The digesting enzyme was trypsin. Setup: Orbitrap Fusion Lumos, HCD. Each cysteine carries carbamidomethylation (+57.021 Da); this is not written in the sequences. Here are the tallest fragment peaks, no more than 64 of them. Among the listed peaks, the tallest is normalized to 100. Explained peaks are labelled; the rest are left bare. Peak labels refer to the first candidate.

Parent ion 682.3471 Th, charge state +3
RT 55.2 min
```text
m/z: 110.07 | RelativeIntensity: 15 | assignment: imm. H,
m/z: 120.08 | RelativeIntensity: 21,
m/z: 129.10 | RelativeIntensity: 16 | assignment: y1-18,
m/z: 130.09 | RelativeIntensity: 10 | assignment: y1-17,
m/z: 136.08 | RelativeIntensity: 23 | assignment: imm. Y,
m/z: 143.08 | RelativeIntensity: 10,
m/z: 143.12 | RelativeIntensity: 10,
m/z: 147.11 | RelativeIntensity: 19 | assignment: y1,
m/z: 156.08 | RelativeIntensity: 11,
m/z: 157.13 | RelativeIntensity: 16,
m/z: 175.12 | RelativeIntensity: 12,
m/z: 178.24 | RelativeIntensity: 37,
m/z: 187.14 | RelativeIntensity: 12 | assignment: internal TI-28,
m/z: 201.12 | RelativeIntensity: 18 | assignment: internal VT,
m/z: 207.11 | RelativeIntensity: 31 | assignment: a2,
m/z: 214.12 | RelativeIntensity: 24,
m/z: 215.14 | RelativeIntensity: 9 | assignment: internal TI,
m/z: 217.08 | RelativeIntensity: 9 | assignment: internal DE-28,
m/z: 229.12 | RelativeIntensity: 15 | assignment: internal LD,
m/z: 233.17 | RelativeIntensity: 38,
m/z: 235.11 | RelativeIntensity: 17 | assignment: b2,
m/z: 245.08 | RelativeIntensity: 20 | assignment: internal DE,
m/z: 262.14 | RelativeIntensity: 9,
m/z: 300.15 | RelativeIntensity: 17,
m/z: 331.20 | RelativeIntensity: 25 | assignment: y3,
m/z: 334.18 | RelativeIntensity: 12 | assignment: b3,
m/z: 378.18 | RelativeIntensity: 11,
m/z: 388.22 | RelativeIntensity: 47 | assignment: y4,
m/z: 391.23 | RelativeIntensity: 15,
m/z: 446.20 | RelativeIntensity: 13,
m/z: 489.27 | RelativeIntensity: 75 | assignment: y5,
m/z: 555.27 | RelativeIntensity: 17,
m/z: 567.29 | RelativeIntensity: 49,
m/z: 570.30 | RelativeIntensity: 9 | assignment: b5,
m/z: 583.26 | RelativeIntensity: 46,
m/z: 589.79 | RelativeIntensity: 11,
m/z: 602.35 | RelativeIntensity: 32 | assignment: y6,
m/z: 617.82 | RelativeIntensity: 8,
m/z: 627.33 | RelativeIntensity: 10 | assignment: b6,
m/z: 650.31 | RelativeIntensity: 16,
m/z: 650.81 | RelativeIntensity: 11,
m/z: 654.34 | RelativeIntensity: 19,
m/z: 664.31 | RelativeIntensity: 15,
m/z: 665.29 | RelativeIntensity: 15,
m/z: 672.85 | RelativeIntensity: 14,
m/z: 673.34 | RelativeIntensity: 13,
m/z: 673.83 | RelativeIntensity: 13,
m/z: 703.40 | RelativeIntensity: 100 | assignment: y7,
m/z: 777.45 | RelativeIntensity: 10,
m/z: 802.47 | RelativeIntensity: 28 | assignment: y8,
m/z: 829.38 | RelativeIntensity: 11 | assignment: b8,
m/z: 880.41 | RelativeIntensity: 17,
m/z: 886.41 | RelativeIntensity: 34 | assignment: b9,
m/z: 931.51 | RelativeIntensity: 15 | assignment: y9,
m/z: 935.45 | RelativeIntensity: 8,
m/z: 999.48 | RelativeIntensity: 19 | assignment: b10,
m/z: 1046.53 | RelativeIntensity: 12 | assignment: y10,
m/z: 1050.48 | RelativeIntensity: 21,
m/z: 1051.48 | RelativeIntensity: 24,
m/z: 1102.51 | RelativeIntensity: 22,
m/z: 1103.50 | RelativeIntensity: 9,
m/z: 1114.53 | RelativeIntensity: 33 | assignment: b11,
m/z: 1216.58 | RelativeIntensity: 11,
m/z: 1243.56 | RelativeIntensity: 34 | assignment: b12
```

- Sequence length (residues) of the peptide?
  It has 20 residues.

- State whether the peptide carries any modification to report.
  No, nothing to report.

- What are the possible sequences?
    AYVVHGSDGLDEVTITGPSK, probability 99%

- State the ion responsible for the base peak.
  Assignment for m/z 703.40: y7, i.e. the last 7 residues (TITGPSK), charge 1+.

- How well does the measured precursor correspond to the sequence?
  Compared with the calculated m/z (682.3444), the error amounts to +4.0 ppm.

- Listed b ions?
  b2, b3, b5, b6, b8, b9, b10, b11 and b12.

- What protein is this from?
  Anthranilate phosphoribosyltransferase (trpD, Q2RIT6), residues 215 to 234; number of other genes with the same peptide: 1.